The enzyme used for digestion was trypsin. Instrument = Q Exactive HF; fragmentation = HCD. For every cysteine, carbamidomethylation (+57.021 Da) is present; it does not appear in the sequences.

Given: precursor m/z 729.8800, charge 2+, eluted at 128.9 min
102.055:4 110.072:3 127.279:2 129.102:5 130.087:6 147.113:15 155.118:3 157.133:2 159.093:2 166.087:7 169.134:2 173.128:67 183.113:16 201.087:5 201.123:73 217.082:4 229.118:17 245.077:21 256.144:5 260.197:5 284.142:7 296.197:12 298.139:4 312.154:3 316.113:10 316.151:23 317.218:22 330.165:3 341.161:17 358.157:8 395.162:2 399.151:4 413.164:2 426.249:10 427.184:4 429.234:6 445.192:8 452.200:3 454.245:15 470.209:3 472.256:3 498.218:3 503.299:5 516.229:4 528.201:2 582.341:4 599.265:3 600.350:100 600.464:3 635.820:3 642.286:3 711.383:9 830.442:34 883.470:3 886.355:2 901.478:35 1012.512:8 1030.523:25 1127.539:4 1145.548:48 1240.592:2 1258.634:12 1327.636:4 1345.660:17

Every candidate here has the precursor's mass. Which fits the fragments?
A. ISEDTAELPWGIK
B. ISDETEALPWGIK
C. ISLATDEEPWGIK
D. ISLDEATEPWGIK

(D)

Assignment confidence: firm, 99%
Peak identities: 600.350 y5; 201.123 b2; 173.128 a2; 1145.548 y10; 901.478 y8; 830.442 y7; 1030.523 y9; 316.151 internal SLD; 317.218 y3; 245.077 internal DE; 1345.660 y12; 229.118 internal LD; 341.161 internal PWG; 183.113 b2-H2O; 454.245 internal PWGI; 147.113 y1; 1258.634 y11; 296.197 b3-H2O; 316.113 internal DEA; 711.383 y6-H2O; 1012.512 y9-H2O; 445.192 internal SLDE; 284.142 internal PW; 130.087 y1-NH3; 429.234 b4; 503.299 y4; 129.102 y1-H2O; 201.087 internal EA; 260.197 y2; 256.144 internal PW-CO; 217.082 internal DE-CO; 298.139 internal SLD-H2O; 102.055 immonium E; 1127.539 y10-H2O; 883.470 y8-H2O; 159.093 immonium W